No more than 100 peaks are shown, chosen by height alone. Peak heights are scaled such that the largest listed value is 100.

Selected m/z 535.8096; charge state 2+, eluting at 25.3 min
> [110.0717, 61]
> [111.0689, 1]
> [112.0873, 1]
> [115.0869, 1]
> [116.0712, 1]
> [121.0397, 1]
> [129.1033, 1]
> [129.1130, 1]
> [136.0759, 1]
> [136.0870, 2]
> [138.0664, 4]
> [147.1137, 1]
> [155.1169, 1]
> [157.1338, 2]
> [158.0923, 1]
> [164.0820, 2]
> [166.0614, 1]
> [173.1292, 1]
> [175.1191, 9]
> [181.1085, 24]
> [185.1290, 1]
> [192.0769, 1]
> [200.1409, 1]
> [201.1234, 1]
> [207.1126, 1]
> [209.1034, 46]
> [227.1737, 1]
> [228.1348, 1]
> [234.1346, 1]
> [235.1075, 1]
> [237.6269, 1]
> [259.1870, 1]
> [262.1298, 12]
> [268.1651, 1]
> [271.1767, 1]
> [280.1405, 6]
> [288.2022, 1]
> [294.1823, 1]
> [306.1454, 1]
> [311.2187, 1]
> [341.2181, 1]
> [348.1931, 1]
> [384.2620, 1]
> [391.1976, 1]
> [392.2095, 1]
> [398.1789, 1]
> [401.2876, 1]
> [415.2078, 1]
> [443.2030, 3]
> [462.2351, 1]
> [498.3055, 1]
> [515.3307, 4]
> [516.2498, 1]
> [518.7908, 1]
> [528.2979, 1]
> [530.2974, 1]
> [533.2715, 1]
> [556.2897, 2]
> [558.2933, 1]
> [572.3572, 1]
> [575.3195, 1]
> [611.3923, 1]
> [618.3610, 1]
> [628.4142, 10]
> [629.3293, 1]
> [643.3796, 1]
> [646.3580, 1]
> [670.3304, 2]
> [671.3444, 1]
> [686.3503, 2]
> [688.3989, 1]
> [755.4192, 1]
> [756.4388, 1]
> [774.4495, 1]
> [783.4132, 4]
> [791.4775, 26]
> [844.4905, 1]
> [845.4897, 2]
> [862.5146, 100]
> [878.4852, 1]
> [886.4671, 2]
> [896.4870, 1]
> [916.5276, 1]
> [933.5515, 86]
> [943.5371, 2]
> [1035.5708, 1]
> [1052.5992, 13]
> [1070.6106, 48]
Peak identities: 862.5146 = y7, 933.5515 = y8, 110.0717 = imm H, 1070.6106 = precursor, 209.1034 = b2, 791.4775 = y6, 181.1085 = a2, 262.1298 = b3-H2O, 628.4142 = y5, 175.1191 = y1, 280.1405 = b3, 515.3307 = y4, 783.4132 = b7, 443.2030 = b4, 670.3304 = b6, 845.4897 = y7-NH3, 556.2897 = b5, 271.1767 = y2-NH3, 498.3055 = y4-NH3, 415.2078 = a4, 916.5276 = y8-NH3, 341.2181 = int. LNL, 288.2022 = y2, 228.1348 = int. LN, 158.0923 = y1-NH3, 401.2876 = y3, 136.0759 = imm Y, 306.1454 = int. AAY, 755.4192 = a7, 462.2351 = int. AYLN, 384.2620 = y3-NH3, 391.1976 = int. YLN, 611.3923 = y5-NH3, 878.4852 = b8-H2O, 235.1075 = int. AY, 774.4495 = y6-NH3, 112.0873 = imm R-NH3, 348.1931 = int. AYL, 207.1126 = int. AY-CO, 200.1409 = int. LN-CO, 227.1737 = int. LL, 129.1130 = imm R, 392.2095 = b7++
Top candidate: HAAYLNLLR
How sure: 99%
Alternatives: -
Chemical formula: C49H79N15O12 | Precursor mass error: +1.3 ppm | Source protein: Uncharacterized protein (ACA1_292810, L8HJK7) | Species: Acanthamoeba castellanii

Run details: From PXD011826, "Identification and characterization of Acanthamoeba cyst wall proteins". The sample was prepared from Acanthamoeba castellanii str. Neff. Experimental condition: strain: Neff; material: purified mature cyst walls. The sample was digested using trypsin.